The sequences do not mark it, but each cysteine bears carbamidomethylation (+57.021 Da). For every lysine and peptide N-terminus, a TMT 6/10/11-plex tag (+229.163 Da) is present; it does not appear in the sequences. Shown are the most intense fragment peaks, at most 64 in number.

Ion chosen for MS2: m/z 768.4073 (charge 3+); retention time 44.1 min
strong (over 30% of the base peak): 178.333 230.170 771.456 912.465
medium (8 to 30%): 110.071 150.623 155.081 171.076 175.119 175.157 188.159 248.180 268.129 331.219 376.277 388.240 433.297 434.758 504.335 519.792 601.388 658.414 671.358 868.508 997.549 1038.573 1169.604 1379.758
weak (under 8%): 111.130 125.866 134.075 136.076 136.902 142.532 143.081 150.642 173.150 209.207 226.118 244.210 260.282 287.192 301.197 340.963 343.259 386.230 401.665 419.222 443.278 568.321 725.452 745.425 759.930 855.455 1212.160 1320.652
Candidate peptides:
- VGP[Oxidation]P[Oxidation]GP[Oxidation]SGNAGPP[Oxidation]GPP[Oxidation]GPAGK (0.25)
- something else (0.75)
Neutral mass: 2302.200 Da
Fragment ions: y1 376.28, y2 433.30, y3 504.34, y4 601.39, y4++ 301.20, y5 658.41, y6 771.46, y6++ 386.23, y7 868.51, y7++ 434.76, y9 1038.57, y9++ 519.79, y10++ 568.32, internal-AGP 226.12, internal-GPP[Oxidation] 268.13, cleaved tag 230.17

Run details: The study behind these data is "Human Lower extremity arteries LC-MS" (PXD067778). The analysed material came from Homo sapiens. Recorded for this sample: material: lower extremity artery. The peptides come from proteins digested with trypsin. Spectra were acquired by HCD fragmentation; the instrument was TripleTOF 5600.